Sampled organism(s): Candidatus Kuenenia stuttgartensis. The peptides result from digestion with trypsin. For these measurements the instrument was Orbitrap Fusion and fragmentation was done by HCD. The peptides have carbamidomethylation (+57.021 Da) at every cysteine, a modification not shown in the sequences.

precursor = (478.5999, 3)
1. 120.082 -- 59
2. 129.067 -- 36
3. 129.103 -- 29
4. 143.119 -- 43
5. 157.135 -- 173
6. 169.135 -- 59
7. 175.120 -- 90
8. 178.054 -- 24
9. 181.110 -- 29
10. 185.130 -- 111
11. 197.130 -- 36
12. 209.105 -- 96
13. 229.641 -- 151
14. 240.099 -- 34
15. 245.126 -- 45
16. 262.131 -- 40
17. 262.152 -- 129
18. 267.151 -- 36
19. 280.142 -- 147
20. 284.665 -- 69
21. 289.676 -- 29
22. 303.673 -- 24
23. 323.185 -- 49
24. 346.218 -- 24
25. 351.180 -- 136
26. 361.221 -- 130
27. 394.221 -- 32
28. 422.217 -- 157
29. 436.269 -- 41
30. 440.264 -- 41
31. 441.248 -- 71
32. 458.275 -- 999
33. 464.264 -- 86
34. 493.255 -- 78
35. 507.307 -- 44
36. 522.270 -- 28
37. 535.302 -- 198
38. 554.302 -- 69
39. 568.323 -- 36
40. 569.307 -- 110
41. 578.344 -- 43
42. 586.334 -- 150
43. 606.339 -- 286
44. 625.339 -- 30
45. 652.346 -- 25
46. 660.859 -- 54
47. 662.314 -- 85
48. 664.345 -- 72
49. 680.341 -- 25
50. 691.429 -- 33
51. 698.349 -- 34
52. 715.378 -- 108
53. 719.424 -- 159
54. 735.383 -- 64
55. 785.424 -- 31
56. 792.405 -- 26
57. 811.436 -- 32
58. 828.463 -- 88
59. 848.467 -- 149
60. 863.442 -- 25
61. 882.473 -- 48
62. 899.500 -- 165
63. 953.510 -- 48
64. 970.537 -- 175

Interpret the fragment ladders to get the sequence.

With m/z 478.5999 and charge 3+, the precursor has a neutral mass of 1432.778 Da.

y ladder as read from the C-terminus, with water plus a proton (19.018) as the base:
y1 175.120: +156.102 = R
y2 262.152: +87.032 = S
y3 361.221: +99.069 = V
y4 458.275: +97.054 = P
y5 586.334: +128.059 = Q
y6 715.378: +129.044 = E
y7 828.463: +113.085 = L/I
y8 899.500: +71.037 = A
y9 970.537: +71.037 = A
Delta (MH+ - last y): 463.25 = an open gap

The b-ion series, read from the N-terminus, with a start of 1.007 (one proton):
b2 185.130: +184.123 = a gap consistent with A + L/I
b(n) 464.264: +279.134 = an open gap
b(n) 535.302: +71.038 = A
b(n) 606.339: +71.037 = A
b(n) 719.424: +113.085 = L/I
b(n) 848.467: +129.043 = E

What the steps support is [gap 184.123][gap 279.134]AALEQPVSR; they leave the rest open. Leu and Ile weigh the same, so both are written L.

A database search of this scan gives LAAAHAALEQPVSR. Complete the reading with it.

The gap of 184.123 is LA, calculated 184.121.
The gap of 279.134 is AAH, calculated 279.133.
The whole peptide comes to 1432.779 Da, against 1432.778 measured.

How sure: 99%
Peak identities:
- a2, 157.135
- int(PV-CO), 169.135
- y1, 175.120
- int(AH-CO), 181.110
- b2, 185.130
- int(PV), 197.130
- int(AH), 209.105
- y4^2, 229.641
- y2-NH3, 245.126
- y2, 262.152
- int(AAH), 280.142
- y5-H2O^2, 284.665
- b7^2, 303.673
- int(AAAH), 351.180
- y3, 361.221
- a5, 436.269
- y4-H2O, 440.264
- y4-NH3, 441.248
- y4, 458.275
- b5, 464.264
- a6, 507.307
- b6, 535.302
- y10^2, 554.302
- y5-H2O, 568.323
- y5-NH3, 569.307
- a7, 578.344
- y5, 586.334
- b7, 606.339
- y12^2, 625.339
- y13-NH3^2, 652.346
- y13^2, 660.859
- a8, 691.429
- y6-NH3, 698.349
- y6, 715.378
- b8, 719.424
- y7-NH3, 811.436
- y7, 828.463
- b9, 848.467
- y8-NH3, 882.473
- y8, 899.500
- y9-NH3, 953.510
- y9, 970.537